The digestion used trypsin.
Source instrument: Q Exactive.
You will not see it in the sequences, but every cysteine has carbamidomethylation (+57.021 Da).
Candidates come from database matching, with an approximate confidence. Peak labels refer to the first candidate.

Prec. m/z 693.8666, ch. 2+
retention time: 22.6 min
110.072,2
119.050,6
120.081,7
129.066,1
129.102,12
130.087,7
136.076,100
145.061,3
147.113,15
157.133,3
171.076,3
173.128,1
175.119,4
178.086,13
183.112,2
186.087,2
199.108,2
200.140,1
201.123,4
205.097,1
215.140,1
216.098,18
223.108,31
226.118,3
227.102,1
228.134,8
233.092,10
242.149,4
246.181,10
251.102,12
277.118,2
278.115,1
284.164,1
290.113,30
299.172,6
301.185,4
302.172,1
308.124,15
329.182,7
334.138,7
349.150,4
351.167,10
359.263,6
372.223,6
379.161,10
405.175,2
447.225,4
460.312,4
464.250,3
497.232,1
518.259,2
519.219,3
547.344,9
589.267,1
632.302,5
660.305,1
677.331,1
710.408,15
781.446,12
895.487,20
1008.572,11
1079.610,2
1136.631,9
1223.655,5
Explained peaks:
147.11  y1
246.18  y2
359.26  y3
460.31  y4
547.34  y5
710.41  y6
781.45  y7
895.49  y8
1008.57  y9
1079.61  y10
1136.63  y11
1223.66  y12
251.10  b2
308.12  b3
379.16  b4
677.33  b7
129.10  y1-H2O
130.09  y1-NH3
233.09  b2-H2O
290.11  b3-H2O
589.27  b6-NH3
660.31  b7-NH3
223.11  a2
351.17  a4
129.07  internal GA
145.06  internal SG
186.09  internal NA
200.14  internal LN-CO
215.14  internal TI
216.10  internal SGA
228.13  internal LN
242.15  internal GAL
299.17  internal ALN
302.17  internal STI
329.18  internal SGAL
349.15  internal NAY
136.08  imm Y
Match: YSGALNAYSTIVK
ID confidence: confident, 99%
Monoisotopic mass: 1385.7191 Da | Error: -0.3 ppm | Matched intensity: 81% | Backbone bonds with an ion: 12 of 12